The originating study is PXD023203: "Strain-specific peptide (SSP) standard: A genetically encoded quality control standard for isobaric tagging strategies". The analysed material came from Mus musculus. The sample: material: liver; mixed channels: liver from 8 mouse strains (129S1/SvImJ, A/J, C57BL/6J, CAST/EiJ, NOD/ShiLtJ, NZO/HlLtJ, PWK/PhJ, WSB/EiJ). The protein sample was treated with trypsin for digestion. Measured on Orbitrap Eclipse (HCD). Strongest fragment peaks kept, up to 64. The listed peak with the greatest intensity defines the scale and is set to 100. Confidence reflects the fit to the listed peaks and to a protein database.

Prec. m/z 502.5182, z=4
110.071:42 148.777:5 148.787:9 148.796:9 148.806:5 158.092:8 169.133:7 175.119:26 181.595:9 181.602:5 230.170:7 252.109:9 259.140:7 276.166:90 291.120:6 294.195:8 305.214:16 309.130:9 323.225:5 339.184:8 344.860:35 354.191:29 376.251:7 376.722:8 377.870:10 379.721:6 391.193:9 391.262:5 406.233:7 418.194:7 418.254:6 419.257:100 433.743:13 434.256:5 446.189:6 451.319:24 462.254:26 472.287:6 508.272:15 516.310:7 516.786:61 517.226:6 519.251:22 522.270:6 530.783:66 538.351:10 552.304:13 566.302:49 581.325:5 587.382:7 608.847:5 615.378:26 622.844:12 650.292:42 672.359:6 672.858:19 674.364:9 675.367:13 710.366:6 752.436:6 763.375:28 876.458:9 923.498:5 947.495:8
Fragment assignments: 175.119 is y1, 276.166 is y2, 391.193 is y3, 519.251 is y4, 650.292 is y5, 763.375 is y6, 876.458 is y7, 947.495 is y8, 419.257 is b1, 516.310 is b2, 615.378 is b3, 752.436 is b4, 376.722 is b4^2, 433.743 is b5^2, 923.498 is b6, 462.254 is b6^2, 530.783 is b7^2, 354.191 is b7^3, 566.302 is b8^2, 377.870 is b8^3, 622.844 is b9^2, 158.092 is y1-17, 259.140 is y2-17, 522.270 is b7-17^2, 391.262 is a1, 587.382 is a3, 252.109 is int(HN), 309.130 is int(HNG), 446.189 is int(HNGH), 110.071 is immonium H, 305.214 is intact tag
Sequence: [+304.2071]-NPVHNGHALLMQDTR
Estimated confidence: 99%
Next best: nothing close
Modified residues: a TMTpro tag on the N-terminus
Chemical formula: C79[13C]7H140N26[15N]2O25S
Monoisotopic mass: 2006.0441 Da
Mass error: -0.2 ppm
Backbone bonds with an ion: 14 of 14
Protein: Bifunctional 3'-phosphoadenosine 5'-phosphosulfate synthase 2 (Papss2, O88428)
Order not fixed by the main ion series: none